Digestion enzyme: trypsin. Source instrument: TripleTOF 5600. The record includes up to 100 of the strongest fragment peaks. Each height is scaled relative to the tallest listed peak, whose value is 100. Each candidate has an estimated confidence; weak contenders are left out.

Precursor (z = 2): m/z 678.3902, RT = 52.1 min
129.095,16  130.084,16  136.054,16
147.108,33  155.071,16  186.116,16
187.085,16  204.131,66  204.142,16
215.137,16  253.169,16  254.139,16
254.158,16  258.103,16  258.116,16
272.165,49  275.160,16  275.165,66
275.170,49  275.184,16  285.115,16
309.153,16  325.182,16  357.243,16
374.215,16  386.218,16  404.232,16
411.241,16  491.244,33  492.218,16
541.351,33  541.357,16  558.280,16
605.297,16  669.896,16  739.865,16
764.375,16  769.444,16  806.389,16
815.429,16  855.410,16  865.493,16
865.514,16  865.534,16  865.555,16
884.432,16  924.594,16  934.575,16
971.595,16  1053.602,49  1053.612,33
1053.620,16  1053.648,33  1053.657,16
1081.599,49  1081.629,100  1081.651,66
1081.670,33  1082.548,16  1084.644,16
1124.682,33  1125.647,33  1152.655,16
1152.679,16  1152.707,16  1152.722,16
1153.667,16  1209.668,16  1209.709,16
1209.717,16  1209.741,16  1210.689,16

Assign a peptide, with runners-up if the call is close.
GTLLRPLNSEAGK (almost certain)

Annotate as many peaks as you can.
130.084 -> y1-NH3+ | 204.131 -> y2+ | 272.165 -> b3+ | 275.170 -> y3+ | 491.244 -> y5+ | 541.351 -> b5+ | 605.297 -> y6+ | 815.429 -> y8+ | 865.534 -> b8+ | 1053.612 -> a10+ | 1081.599 -> b10+ | 1152.655 -> b11+ | 1209.668 -> b12+

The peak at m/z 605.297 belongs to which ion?
m/z 605.297 is due to y6+, that is, the last 6 residues (NSEAGK), charge 1+.

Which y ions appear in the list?
y2, y3, y5, y6 and y8.